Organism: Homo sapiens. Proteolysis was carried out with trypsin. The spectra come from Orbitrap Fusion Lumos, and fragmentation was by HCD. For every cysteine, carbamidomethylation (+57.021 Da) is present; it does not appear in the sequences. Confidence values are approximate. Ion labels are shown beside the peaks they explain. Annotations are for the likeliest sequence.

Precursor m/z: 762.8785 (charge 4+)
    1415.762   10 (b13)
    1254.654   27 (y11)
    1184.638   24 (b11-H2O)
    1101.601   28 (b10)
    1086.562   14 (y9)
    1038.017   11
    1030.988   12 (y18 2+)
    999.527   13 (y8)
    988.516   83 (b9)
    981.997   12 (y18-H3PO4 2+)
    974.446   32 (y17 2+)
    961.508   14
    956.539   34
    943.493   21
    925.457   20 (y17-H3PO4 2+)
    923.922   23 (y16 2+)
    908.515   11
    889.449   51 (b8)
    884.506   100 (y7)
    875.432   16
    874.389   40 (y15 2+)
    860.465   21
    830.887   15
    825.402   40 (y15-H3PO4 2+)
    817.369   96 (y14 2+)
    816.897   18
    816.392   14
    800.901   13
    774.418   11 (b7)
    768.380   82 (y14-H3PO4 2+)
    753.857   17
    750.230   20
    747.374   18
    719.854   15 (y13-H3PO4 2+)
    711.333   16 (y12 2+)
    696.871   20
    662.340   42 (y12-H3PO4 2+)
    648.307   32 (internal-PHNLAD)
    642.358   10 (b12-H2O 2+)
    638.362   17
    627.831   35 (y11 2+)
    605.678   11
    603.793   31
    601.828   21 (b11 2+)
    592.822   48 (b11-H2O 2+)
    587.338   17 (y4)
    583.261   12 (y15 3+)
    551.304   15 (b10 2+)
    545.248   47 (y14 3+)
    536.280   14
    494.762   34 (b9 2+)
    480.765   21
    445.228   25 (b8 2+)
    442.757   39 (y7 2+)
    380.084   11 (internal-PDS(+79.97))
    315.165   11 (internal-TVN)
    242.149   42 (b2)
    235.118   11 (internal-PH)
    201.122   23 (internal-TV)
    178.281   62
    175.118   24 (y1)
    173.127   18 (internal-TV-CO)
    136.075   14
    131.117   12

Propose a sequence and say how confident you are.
{"LQPHNLADVLTVNPDS(+79.97)PASDPTVFHKR": "very strong, 99%"}

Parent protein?
Non-receptor tyrosine-protein kinase TYK2 (TYK2, P29597), residues 869 to 895.

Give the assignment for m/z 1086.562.
The ion at m/z 1086.562 is y9, corresponding to the last 9 residues (SDPTVFHKR), charge 1+.

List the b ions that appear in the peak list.
b2, b7, b8, b9, b10, b11 and b13.

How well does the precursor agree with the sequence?
The theoretical m/z is 762.8789, which gives an error of -0.6 ppm.